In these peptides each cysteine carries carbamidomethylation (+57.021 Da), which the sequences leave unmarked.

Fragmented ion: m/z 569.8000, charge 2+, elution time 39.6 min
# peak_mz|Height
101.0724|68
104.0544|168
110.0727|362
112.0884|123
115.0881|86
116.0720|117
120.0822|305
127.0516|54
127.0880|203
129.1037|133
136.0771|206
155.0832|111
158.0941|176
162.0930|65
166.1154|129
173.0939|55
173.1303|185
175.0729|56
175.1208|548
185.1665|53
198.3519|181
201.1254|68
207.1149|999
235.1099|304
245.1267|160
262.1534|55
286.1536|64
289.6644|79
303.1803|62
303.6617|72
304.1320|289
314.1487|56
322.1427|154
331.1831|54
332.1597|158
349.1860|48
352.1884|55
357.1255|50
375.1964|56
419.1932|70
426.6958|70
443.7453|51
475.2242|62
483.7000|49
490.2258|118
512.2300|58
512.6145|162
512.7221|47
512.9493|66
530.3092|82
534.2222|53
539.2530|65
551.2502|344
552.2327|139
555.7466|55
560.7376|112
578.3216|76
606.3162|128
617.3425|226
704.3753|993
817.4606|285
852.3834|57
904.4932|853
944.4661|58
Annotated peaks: y1 (175.1208), y2 (303.1803), y4 (530.3092), y5 (617.3425), y6 (704.3753), y7 (817.4606), y8 (904.4932), b2 (235.1099), b3 (322.1427), y1-NH3 (158.0941), y2-NH3 (286.1536), y8-H2O^2 (443.7453), b3-H2O (304.1320), a2 (207.1149), internal-SI-CO (173.1303), internal-SS (175.0729), internal-SI (201.1254), Q immonium (101.0724), R-NH3 immonium (112.0884), F immonium (120.0822)
Best match: SFSISSNLQR
Estimated probability: 99%
Other candidates: none found
Formula: C48H79N15O17; Calculated mass: 1137.5778 Da; Matched intensity: 56%; Bonds covered: 7 of 9; Observed mass: 1137.585 Da; Order taken from the database: S1-F2, N7-L8

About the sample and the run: The sample under study is from Homo sapiens. Sample details: strain: HEK293; material: cells; fraction: 05. Proteolysis: trypsin. Fragmentation used: HCD.